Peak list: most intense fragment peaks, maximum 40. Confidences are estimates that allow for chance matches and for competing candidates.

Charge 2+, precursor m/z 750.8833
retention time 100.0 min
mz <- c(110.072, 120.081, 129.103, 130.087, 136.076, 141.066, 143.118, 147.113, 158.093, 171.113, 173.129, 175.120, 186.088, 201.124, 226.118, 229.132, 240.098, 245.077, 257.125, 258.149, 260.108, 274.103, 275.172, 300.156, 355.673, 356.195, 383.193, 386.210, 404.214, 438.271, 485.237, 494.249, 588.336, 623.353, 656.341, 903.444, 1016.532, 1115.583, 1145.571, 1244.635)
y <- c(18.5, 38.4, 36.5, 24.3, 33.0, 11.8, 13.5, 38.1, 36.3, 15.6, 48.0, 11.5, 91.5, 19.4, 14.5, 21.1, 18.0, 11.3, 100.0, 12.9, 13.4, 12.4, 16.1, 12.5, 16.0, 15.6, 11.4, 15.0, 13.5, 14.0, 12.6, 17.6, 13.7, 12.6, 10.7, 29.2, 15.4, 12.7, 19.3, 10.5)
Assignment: NAAVEIGEEALEQK
P(correct): 99%
Molecular formula: C63H105N17O25 | Monoisotopic mass: 1499.7468 Da | Error: +3.5 ppm | Source protein: CSD domain-containing protein (cey-2, P91306) | Location: 6-19 | Precursor neutral mass: 1499.752 Da | Peptide ends: one end was not made by the enzyme | Residues the ladder does not order: N1-A2, G7-E9, A10-L11
Annotated peaks: 257.125 = b3; 186.088 = b2; 147.113 = y1; 129.103 = y1-H2O; 158.093 = a2; 903.444 = y8; 130.087 = y1-NH3; 229.132 = a3; 1145.571 = y10; 240.098 = b3-NH3; 275.172 = y2; 356.195 = b4; 171.113 = AV internal; 1016.532 = y9; 588.336 = y5; 143.118 = AV-CO internal; 404.214 = y3; 485.237 = b5; 300.156 = AVE internal; 1244.635 = y11

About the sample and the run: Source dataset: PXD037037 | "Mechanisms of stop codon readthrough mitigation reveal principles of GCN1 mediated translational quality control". Species listed for the study: Caenorhabditis elegans and Homo sapiens. Digestion protease: trypsin. The fragmentation method was HCD, and the measurements were made on Q Exactive HF.